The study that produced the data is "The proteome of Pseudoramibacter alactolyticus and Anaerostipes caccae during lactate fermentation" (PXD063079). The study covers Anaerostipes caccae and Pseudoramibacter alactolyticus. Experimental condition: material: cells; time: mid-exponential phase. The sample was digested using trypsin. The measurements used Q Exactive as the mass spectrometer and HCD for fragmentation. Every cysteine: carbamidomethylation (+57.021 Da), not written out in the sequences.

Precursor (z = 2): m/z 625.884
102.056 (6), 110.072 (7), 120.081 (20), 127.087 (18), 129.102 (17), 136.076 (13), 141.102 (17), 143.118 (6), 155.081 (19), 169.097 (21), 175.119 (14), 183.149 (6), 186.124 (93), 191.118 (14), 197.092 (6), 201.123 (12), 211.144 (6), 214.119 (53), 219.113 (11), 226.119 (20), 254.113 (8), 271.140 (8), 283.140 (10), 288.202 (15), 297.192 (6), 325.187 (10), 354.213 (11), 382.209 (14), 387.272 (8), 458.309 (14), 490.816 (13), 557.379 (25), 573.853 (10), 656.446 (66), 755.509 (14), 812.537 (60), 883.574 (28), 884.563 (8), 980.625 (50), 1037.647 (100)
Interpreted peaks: {"175.12": "y1 +R", "288.20": "y2 +I", "387.27": "y3 +V", "458.31": "y4 +A", "557.38": "y5 +V", "656.45": "y6 +V", "755.51": "y7 +V", "812.54": "y8 +G", "883.57": "y9 +A", "980.63": "y10 +P", "490.82": "y10^2+", "1037.65": "y11 +G", "214.12": "b2 +NV", "271.14": "b3 +G", "197.09": "b2-NH3", "254.11": "b3-NH3", "186.12": "a2", "127.09": "int. GP-CO", "141.10": "int. PA-CO", "155.08": "int. GP", "169.10": "int. PA", "226.12": "int. GPA", "283.14": "int. GPAG", "325.19": "int. VGPA"}
First choice: NVGPAGVVVAVIR
Chance of being right: 0.99
Mods: none
Formula: C56H99N17O15
Calculated monoisotopic mass: 1249.7507 Da
Explained intensity: 80%
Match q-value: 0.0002
Taxon: Anaerostipes caccae
Measured neutral mass: 1249.753 Da
Residues the ladder does not order: N1-V2